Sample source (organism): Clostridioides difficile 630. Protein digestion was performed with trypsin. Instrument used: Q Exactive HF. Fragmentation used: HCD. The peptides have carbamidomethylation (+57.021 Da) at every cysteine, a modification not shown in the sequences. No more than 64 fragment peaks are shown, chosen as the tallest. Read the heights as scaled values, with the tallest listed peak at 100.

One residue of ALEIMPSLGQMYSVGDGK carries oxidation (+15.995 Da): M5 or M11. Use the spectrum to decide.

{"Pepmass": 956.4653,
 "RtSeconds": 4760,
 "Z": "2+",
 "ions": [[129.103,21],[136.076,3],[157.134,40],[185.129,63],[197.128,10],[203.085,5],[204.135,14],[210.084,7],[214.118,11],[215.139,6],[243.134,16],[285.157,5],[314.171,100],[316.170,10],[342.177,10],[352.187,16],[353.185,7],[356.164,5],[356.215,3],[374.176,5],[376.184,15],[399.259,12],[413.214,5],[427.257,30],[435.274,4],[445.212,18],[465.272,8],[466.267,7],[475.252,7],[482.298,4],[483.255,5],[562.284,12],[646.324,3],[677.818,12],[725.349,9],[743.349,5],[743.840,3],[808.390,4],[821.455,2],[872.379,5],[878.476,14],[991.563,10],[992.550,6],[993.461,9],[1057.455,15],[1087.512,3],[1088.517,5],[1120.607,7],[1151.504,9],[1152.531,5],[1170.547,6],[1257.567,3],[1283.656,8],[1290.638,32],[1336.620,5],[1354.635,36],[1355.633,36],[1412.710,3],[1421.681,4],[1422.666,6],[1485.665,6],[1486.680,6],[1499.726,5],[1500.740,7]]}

The ion evidence from y13++ at 677.818, y10 at 1057.455 and y13 at 1354.635 matches a modified M11 and not a modification on M5. Modified at M11: ALEIMPSLGQM[Oxidation]YSVGDGK.

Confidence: confident
Peak assignments:
314.171  b3
185.129  b2
157.134  a2
1355.633  y13 iso1
1354.635  y13
1290.638  y13-CH4SO
427.257  b4
129.103  y1-H2O
243.134  LE internal
376.184  y4
1057.455  y10
204.135  y2
677.818  y13++
399.259  a4
562.284  y6
725.349  y7
993.461  y10-CH4SO
475.252  y5
215.139  LE-CO internal
1486.680  y14 iso1
1485.665  y14
1170.547  y11
483.255  PSLGQ internal
872.379  y8
356.164  EIM-H2O internal
1152.531  y11-H2O
374.176  EIM internal
1336.620  y13-H2O
743.349  y14++
1421.681  y14-CH4SO
808.390  y8-CH4SO
136.076  immonium Y
1257.567  y12